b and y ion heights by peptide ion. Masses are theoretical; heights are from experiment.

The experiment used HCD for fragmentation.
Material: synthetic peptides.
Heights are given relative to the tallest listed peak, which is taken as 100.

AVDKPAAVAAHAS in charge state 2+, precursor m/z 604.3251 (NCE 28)
pk 171.113 10 b(2)
pk 177.087 2 y(2)
pk 286.140 11 b(3)
pk 314.146 22 y(3)
pk 385.183 8 y(4)
pk 397.711 5 y(9)++
pk 412.237 4 b(9)++
pk 414.235 10 b(4)
pk 447.756 2 b(10)++
pk 456.220 12 y(5)
pk 461.759 16 y(10)++
pk 511.287 3 b(5)
pk 516.285 71 b(11)++
pk 519.272 22 y(11)++
pk 551.804 61 b(12)++
pk 555.289 7 y(6)
pk 568.807 4 y(12)++
pk 582.325 4 b(6)
pk 626.326 5 y(7)
pk 653.362 5 b(7)
pk 697.363 5 y(8)
pk 752.430 7 b(8)
pk 794.416 100 y(9)
pk 823.467 6 b(9)
pk 894.504 32 b(10)
pk 922.510 3 y(10)
pk 1031.563 1 b(11)
pk 1037.537 9 y(11)

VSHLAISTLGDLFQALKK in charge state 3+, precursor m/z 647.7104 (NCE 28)
pk 147.113 18 y(1)
pk 187.108 7 b(2)
pk 275.208 18 y(2)
pk 324.167 57 b(3)
pk 367.732 7 y(6)++
pk 388.292 7 y(3)
pk 405.229 7 b(8)++
pk 424.274 18 y(7)++
pk 437.251 32 b(4)
pk 459.329 14 y(4)
pk 481.787 11 y(8)++
pk 508.288 25 b(5)
pk 510.298 25 y(9)++
pk 547.796 14 b(11)++
pk 566.840 21 y(10)++
pk 587.388 25 y(5)
pk 604.338 7 b(12)++
pk 617.364 11 y(11)++
pk 621.372 36 b(6)
pk 660.880 32 y(12)++
pk 708.404 14 b(7)
pk 717.422 36 y(13)++
pk 734.456 61 y(6)
pk 752.940 100 y(14)++
pk 777.420 7 b(15)++
pk 809.482 96 y(15)++
pk 847.540 21 y(7)
pk 878.012 21 y(16)++
pk 921.528 7 y(17)++
pk 922.536 11 b(9)
pk 962.567 25 y(8)
pk 1019.588 89 y(9)
pk 1094.584 29 b(11)
pk 1132.672 11 y(10)
pk 1207.668 7 b(12)
pk 1233.720 4 y(11)
pk 1320.752 7 y(12)

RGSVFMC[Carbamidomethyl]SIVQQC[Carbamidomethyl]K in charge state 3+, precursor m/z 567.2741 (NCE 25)
pk 147.113 13 y(1)
pk 274.153 3 b(5)++
pk 282.134 2 y(4)++
pk 307.143 12 y(2)
pk 331.668 12 y(5)++
pk 339.673 20 b(6)++
pk 388.210 3 y(6)++
pk 400.230 12 b(4)
pk 419.689 5 b(7)++
pk 431.726 2 y(7)++
pk 435.202 14 y(3)
pk 463.205 7 b(8)++
pk 511.742 13 y(8)++
pk 519.747 4 b(9)++
pk 547.299 65 b(5)
pk 563.261 42 y(4)
pk 569.281 14 b(10)++
pk 577.262 2 y(9)++
pk 662.329 100 y(5)
pk 678.339 51 b(6)
pk 775.413 23 y(6)
pk 777.355 2 b(13)++
pk 838.370 16 b(7)
pk 862.445 40 y(7)
pk 925.402 32 b(8)
pk 1022.476 15 y(8)
pk 1038.486 24 b(9)
pk 1137.554 4 b(10)
pk 1153.516 1 y(9)
pk 1265.613 2 b(11)

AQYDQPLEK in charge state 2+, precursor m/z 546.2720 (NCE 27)
pk 147.113 3 y(1)
pk 200.103 48 b(2)
pk 276.155 3 y(2)
pk 363.166 3 b(3)
pk 446.724 2 y(7)++
pk 478.193 2 b(4)
pk 486.292 20 y(4)
pk 510.753 3 y(8)++
pk 606.252 1 b(5)
pk 614.351 10 y(5)
pk 729.378 21 y(6)
pk 892.441 100 y(7)

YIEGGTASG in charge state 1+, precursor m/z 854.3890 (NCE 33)
pk 163.071 19 y(2)
pk 234.108 22 y(3)
pk 277.155 100 b(2)
pk 406.197 33 b(3)
pk 449.199 15 y(6)
pk 520.240 13 b(5)
pk 578.242 25 y(7)
pk 621.288 17 b(6)
pk 692.325 22 b(7)

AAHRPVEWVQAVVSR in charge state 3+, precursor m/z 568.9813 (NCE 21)
pk 330.195 18 y(6)++
pk 361.219 18 y(3)
pk 379.730 9 y(7)++
pk 381.206 9 b(7)++
pk 460.288 27 y(4)
pk 474.246 64 b(8)++
pk 523.780 100 b(9)++
pk 531.325 55 y(5)
pk 587.809 82 b(10)++
pk 623.328 45 b(11)++
pk 659.383 91 y(6)
pk 672.862 9 b(12)++
pk 758.452 9 y(7)
pk 761.405 9 b(7)
pk 947.485 18 b(8)
pk 1046.553 18 b(9)

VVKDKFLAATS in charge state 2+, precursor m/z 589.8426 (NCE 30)
pk 106.050 16 y(1)
pk 199.144 71 b(2)
pk 207.098 100 y(2)
pk 278.135 9 y(3)
pk 327.239 4 b(3)
pk 349.172 5 y(4)
pk 415.760 6 b(7)++
pk 442.266 14 b(4)
pk 451.279 12 b(8)++
pk 462.256 4 y(5)
pk 486.797 21 b(9)++
pk 490.774 76 y(9)++
pk 537.321 28 b(10)++
pk 540.308 27 y(10)++
pk 570.361 7 b(5)
pk 609.324 3 y(6)
pk 717.429 10 b(6)
pk 737.419 9 y(7)
pk 830.513 25 b(7)
pk 852.446 32 y(8)
pk 901.551 33 b(8)
pk 972.588 56 b(9)
pk 980.541 76 y(9)
pk 1073.635 5 b(10)
pk 1079.609 6 y(10)